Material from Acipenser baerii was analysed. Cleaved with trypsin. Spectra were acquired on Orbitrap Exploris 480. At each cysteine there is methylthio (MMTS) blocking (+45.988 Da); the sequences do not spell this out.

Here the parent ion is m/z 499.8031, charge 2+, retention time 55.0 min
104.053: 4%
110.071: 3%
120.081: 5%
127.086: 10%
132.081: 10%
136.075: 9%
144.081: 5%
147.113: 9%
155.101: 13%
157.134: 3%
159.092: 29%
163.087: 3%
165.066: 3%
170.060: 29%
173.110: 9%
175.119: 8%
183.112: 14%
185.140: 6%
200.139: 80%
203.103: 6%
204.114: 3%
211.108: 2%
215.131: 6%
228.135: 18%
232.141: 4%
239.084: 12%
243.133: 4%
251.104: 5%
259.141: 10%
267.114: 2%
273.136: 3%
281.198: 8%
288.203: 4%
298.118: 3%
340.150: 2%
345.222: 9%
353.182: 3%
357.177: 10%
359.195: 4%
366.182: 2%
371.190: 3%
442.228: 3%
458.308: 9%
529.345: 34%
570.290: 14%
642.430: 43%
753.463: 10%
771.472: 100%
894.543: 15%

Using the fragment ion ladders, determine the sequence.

The precursor's neutral mass is 997.592 Da, given m/z 499.8031 and charge 2+.

Starting from water plus a proton (19.018), the y series reads from the C-terminus:
y1 175.119: +156.101 = R
y2 232.141: +57.022 = G
y3 345.222: +113.081 = L/I
y4 458.308: +113.086 = L/I
y5 529.345: +71.037 = A
y6 642.430: +113.085 = L/I
y7 771.472: +129.042 = E
Subtract the last y ion from the whole peptide (MH+): 227.13 = a gap (could be A + R, or L/I + N, or Q + V, in either order)

b series, N-terminal residue first, counted from a proton (1.007):
b2 228.135: +227.128 = a gap (could be A + R, or L/I + N, or Q + V, in either order)
b3 357.177: +129.042 = E

Sequence with mass gaps: (227.128 Da)ELALLGR. L is written for L/I.

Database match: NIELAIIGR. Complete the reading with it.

227.128: NI, 227.127 by calculation
Total: 997.592 Da calculated, 997.592 Da from the precursor.

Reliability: almost certain
Ion assignments: 771.472 -> y7, 200.139 -> a2, 642.430 -> y6, 529.345 -> y5, 228.135 -> b2, 753.463 -> y7-H2O, 357.177 -> b3, 458.308 -> y4, 345.222 -> y3, 175.119 -> y1, 232.141 -> y2, 243.133 -> internal IE, 340.150 -> b3-NH3, 211.108 -> b2-NH3